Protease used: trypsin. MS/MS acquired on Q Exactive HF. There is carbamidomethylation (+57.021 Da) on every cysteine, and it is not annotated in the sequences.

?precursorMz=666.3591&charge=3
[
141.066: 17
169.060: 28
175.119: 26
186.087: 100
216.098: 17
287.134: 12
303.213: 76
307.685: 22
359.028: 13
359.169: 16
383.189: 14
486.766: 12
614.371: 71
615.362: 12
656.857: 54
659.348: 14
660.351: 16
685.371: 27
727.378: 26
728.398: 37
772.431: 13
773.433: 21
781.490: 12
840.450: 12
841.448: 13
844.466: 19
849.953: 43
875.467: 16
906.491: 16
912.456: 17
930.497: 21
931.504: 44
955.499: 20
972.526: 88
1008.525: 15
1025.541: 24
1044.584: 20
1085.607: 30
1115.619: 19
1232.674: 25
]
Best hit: ANITEVHFLPFNPVDKR
Certainty: 99%
Next best: none found
Molecular formula: C92H141N25O25
Bond coverage: 11 of 16
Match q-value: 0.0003
Residues whose order the peaks leave open: A1-N2, T4-V6, P13-D15
Fragment annotation:
[
141.066: 17 [unassigned]
169.060: 28 [b2-NH3]
175.119: 26 [y1]
186.087: 100 [b2]
216.098: 17 [unassigned]
287.134: 12 [unassigned]
303.213: 76 [y2]
307.685: 22 [y5^2+]
359.028: 13 [unassigned]
359.169: 16 [int PFN]
383.189: 14 [b4-NH3]
486.766: 12 [y8^2+]
614.371: 71 [unassigned]
615.362: 12 [unassigned]
656.857: 54 [unassigned]
659.348: 14 [unassigned]
660.351: 16 [parent-H2O^3+]
685.371: 27 [y11^2+]
727.378: 26 [unassigned]
728.398: 37 [y6]
772.431: 13 [unassigned]
773.433: 21 [unassigned]
781.490: 12 [unassigned]
840.450: 12 [unassigned]
841.448: 13 [unassigned]
844.466: 19 [unassigned]
849.953: 43 [y14^2+]
875.467: 16 [y7]
906.491: 16 [y15^2+]
912.456: 17 [b8]
930.497: 21 [unassigned]
931.504: 44 [unassigned]
955.499: 20 [y8-NH3]
972.526: 88 [y8]
1008.525: 15 [unassigned]
1025.541: 24 [b9]
1044.584: 20 [unassigned]
1085.607: 30 [y9]
1115.619: 19 [unassigned]
1232.674: 25 [y10]
]